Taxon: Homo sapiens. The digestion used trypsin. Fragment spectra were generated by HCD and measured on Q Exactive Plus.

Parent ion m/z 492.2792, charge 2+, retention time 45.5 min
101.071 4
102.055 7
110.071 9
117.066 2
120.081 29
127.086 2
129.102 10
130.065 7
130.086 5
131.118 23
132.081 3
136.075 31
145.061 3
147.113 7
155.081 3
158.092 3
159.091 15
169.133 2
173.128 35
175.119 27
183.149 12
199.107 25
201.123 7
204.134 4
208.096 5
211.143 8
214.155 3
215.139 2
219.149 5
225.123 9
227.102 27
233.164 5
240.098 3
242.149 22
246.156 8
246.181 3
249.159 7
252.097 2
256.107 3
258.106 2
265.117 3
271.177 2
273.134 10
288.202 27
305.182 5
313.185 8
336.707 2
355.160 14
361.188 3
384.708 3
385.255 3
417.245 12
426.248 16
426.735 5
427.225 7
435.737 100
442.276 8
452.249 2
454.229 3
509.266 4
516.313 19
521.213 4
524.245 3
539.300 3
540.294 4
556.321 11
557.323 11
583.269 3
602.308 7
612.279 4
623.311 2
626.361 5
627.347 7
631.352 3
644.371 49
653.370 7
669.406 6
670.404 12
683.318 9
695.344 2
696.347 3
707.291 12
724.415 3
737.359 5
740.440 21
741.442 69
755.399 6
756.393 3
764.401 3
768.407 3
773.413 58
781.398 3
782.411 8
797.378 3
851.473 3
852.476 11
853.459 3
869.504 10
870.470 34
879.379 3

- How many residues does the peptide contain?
  8 residues.

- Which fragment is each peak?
  m/z 175.119: y1 +R
m/z 288.202: y2 +L
m/z 417.245: y3 +E
m/z 516.313: y4 +V
m/z 644.371: y5 +Q
m/z 773.413: y6 +E
m/z 870.470: y7 +P
m/z 435.737: y7^2
m/z 211.143: b2 +LP
m/z 158.092: y1-NH3
m/z 271.177: y2-NH3
m/z 626.361: y5-H2O
m/z 627.347: y5-NH3
m/z 755.399: y6-H2O
m/z 756.393: y6-NH3
m/z 426.735: y7-H2O^2
m/z 427.225: y7-NH3^2
m/z 183.149: a2
m/z 355.160: int. PEQ
m/z 454.229: int. PEQV
m/z 583.269: int. PEQVE
m/z 101.071: imm Q
m/z 102.055: imm E

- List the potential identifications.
  LPEQVELR, probability 0.99
Probable co-eluting peptide: IQALNGPLR (2+), giving b2 242.149, b3 313.185, y3 385.255, y4 442.276, y5 556.321, y6 669.406, y7 740.440